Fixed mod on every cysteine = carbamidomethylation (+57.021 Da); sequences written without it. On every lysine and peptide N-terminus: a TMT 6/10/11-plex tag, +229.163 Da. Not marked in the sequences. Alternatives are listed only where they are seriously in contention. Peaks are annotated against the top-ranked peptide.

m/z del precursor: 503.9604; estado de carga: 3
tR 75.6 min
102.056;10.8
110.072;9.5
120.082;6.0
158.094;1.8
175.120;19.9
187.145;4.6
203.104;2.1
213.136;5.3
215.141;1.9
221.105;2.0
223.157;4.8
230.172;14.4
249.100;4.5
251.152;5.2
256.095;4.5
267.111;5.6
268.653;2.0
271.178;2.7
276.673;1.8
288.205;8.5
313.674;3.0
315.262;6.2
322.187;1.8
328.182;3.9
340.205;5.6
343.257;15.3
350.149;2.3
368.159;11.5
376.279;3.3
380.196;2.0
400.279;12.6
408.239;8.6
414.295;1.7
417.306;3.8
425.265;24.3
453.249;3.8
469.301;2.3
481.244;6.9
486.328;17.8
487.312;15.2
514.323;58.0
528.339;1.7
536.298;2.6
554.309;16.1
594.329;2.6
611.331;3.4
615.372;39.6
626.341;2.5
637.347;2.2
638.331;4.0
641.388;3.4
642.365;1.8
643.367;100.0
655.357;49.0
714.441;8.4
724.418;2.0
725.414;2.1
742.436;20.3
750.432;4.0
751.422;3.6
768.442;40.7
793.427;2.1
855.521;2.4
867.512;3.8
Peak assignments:
175.120	y1 +R
288.205	y2 +I
425.265	y3 +H
213.136	y3^2+
554.309	y4 +E
655.357	y5 +T
328.182	y5^2+
768.442	y6 +L
867.512	y7 +V
343.257	b1 +I
400.279	b2 +G
514.323	b3 +N
643.367	b4 +E
742.436	b5 +V
855.521	b6 +L
158.094	y1-17
271.178	y2-17
408.239	y3-17
536.298	y4-18
268.653	y4-18^2+
637.347	y5-18
638.331	y5-17
750.432	y6-18
751.422	y6-17
626.341	b4-17
724.418	b5-18
725.414	b5-17
315.262	a1
486.328	a3
615.372	a4
714.441	a5
187.145	internal-LT-28
215.141	internal-LT
223.157	internal-HI-28
249.100	internal-EH-18
251.152	internal-HI
267.111	internal-EH
350.149	internal-TEH-18
368.159	internal-TEH
380.196	internal-EHI
481.244	internal-LTEH
102.056	imm. E
110.072	imm. H
230.172	intact tag
Peptide: IGNEVLTEHIR
Certainty: 99%
Modified residues: only the fixed ones; Calculated monoisotopic mass: 1508.8514 Da; Matched intensity: 89%; Backbone bonds with an ion: 10 of 10; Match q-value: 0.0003; Source protein: Uncharacterized protein (Dhaf_3409, B8FPJ5); Location: 5-15; Taxon: Desulfitobacterium hafniense; Order not shown by the fragments: none

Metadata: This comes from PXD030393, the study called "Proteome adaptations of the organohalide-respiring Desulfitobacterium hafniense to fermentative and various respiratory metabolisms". The sample analysed here came from Desulfitobacterium hafniense DCB-2. Protein cleavage by trypsin. The fragmentation method was HCD, and the measurements were made on Orbitrap Fusion Lumos.